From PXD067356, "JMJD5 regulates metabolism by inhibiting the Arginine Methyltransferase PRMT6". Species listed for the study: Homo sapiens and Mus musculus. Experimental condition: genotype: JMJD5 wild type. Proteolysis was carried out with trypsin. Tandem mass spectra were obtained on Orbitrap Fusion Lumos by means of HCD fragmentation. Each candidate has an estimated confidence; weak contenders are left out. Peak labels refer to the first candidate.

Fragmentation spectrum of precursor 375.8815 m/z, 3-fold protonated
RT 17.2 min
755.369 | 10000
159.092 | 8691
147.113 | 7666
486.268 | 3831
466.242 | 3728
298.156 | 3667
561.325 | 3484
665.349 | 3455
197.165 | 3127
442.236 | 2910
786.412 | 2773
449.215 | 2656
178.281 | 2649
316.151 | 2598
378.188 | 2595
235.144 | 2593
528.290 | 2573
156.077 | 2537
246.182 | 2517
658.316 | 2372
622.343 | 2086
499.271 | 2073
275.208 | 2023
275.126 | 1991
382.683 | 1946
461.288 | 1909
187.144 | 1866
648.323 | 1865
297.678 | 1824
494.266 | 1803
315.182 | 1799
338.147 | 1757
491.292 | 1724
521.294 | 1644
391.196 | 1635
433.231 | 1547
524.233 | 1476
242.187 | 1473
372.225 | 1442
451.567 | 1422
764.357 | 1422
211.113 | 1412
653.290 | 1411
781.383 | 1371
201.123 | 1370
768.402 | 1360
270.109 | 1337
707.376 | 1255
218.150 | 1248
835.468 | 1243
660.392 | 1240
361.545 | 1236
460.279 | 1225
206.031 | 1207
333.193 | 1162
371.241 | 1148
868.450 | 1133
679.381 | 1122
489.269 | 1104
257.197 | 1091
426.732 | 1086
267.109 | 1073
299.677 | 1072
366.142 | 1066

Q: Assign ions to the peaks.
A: 147.11 -> y1, 466.24 -> b4, 561.33 -> y5, 449.22 -> b4-NH3, 316.15 -> internal VTD, 246.18 -> y2, 499.27 -> y9²⁺, 382.68 -> b7-NH3²⁺, 338.15 -> internal AEH, 391.20 -> b7²⁺, 764.36 -> b7-NH3, 781.38 -> b7, 660.39 -> y6, 460.28 -> y4

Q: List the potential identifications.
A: KAEHVTDVVK (prob. 0.99)

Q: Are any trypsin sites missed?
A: Yes, 1; the enzyme did not cut after K1.